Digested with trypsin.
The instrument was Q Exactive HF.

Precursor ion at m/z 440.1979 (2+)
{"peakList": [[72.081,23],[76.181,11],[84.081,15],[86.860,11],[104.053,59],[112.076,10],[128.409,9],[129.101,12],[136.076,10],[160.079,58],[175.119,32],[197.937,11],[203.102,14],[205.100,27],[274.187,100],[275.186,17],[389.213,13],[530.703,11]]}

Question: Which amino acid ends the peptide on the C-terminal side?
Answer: Arginine (R).

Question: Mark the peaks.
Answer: 175.119: y1 +R, 274.187: y2 +V, 389.213: y3 +D, 205.100: a2, 72.081: Imm-V, 104.053: Imm-M

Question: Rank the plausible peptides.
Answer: MTEEDVR, probability 0.90

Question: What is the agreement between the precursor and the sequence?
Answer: The mass error is +1.0 ppm, as the calculated m/z is 440.1975.